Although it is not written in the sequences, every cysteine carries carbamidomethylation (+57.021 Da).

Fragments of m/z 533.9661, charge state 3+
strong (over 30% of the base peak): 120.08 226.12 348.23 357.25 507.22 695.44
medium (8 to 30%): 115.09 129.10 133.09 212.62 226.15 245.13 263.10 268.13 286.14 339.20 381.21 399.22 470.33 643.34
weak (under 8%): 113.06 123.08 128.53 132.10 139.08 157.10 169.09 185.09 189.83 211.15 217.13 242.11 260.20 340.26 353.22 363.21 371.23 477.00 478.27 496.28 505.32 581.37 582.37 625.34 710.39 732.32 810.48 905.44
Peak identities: y1 (132.10) | y2 (260.20) | y3 (357.25) | y4 (470.33) | y6 (695.44) | y6^2 (348.23) | y7 (810.48) | b2 (185.09) | b3 (286.14) | b4 (399.22) | b5 (496.28) | b6 (643.34) | b8 (905.44) | y5-NH3 (581.37) | b3-H2O (268.13) | b4-H2O (381.21) | b5-H2O (478.27) | b6-H2O (625.34) | a2 (157.10) | a4 (371.23) | IP internal (211.15) | PF-CO internal (217.13) | PQ internal (226.12) | PK internal (226.15) | PF internal (245.13) | FD internal (263.10) | PQI internal (339.20) | PFFD internal (507.22) | immonium F (120.08)
Sequence: SPTIPFFDPQIPKL (prob. 99%)
Monoisotopic mass: 1598.8708 Da
Intensity explained: 83%
Source protein: Beta-casein (CSN2, P05814)
Organism: Homo sapiens
Neutral mass: 1598.876 Da
Order taken from the database: S1-P2, P9-Q10

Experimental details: This sample is of Homo sapiens origin. Experimental condition: material: breast milk. Fragmented using HCD.